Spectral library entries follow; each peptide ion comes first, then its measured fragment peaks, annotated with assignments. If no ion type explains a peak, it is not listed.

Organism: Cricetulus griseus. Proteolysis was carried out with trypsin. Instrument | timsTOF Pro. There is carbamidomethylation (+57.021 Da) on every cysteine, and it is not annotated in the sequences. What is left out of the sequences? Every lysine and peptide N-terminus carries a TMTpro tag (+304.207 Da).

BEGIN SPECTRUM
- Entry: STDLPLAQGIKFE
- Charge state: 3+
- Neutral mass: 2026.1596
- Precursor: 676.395
| peak_mz | int | annotation |
| :-: | :-: | :-: |
| 305.214 | 8 | whole tag |
| 504.301 | 3 | y6-H2O++ |
| 603.411 | 16 | internal-GIK |
| 608.319 | 83 | b3 |
| 693.411 | 10 | a4 |
| 703.392 | 4 | b4-H2O |
| 721.401 | 100 | b4 |
| 727.429 | 29 | y3 |
| 818.458 | 13 | b5 |
| 897.537 | 7 | y5 |
| 931.552 | 9 | b6 |
| 1002.589 | 11 | b7 |
| 1096.634 | 3 | y7 |
| 1187.648 | 10 | b9 |
END SPECTRUM
Confidence: 0.99

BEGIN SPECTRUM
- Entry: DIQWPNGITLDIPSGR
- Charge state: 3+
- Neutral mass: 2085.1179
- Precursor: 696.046
| peak_mz | int | annotation |
| :-: | :-: | :-: |
| 159.093 | 100 | Imm-W |
| 399.198 | 5 | y4-NH3 |
| 416.224 | 12 | y4 |
| 420.244 | 16 | b1 |
| 483.253 | 4 | internal-PNGIT |
| 529.309 | 28 | y5 |
| 533.324 | 21 | b2 |
| 633.388 | 8 | a3 |
| 644.337 | 14 | y6 |
| 661.380 | 69 | b3 |
| 757.418 | 8 | y7 |
| 819.468 | 13 | a4 |
| 847.461 | 11 | b4 |
| 858.467 | 35 | y8 |
| 1142.614 | 4 | y11 |
| 1239.668 | 6 | y12 |
END SPECTRUM
Confidence: 0.99